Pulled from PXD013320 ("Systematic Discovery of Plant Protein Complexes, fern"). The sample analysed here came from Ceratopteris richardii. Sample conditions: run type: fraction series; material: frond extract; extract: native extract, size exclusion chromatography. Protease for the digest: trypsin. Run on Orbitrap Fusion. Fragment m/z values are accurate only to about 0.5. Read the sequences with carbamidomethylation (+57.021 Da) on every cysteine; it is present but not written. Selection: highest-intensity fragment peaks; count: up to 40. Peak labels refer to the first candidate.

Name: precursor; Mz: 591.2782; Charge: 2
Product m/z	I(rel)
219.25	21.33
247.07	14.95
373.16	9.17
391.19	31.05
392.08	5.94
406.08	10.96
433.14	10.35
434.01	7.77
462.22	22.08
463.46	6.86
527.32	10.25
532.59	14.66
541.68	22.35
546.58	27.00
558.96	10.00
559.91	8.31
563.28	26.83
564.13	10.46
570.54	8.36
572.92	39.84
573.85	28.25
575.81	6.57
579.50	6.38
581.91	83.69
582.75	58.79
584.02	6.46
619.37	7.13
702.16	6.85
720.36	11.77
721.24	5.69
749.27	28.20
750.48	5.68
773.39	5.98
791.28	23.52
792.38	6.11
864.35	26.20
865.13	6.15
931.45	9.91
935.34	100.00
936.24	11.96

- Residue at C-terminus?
  K, that is, lysine.

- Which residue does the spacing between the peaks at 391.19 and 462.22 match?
  Spacing 71.03 -> alanine (A), residue mass 71.04.

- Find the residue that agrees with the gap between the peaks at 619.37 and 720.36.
  A difference of 100.99 is observed; it matches threonine (T), residue mass 101.05.

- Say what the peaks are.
  391.19 -> y3 +PM[Oxidation]K, 462.22 -> y4 +A, 563.28 -> y5 +T, 749.27 -> y7 +GE, 864.35 -> y8 +D, 935.34 -> y9 +A, 541.68 -> y10++ +F, 247.07 -> b2 +VF, 433.14 -> b4 +AD, 619.37 -> b6 +GE, 720.36 -> b7 +T, 791.28 -> b8 +A, 373.16 -> y3-H2O, 702.16 -> b7-H2O, 773.39 -> b8-H2O, 219.25 -> a2, 581.91 -> parent-H2O++, 392.08 -> y3 isotope, 564.13 -> y5 isotope, 721.24 -> b7 isotope, 792.38 -> b8 isotope, 936.24 -> y9 isotope

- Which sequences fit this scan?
  VFADGETAPM[Oxidation]K
Chance of being right: 0.99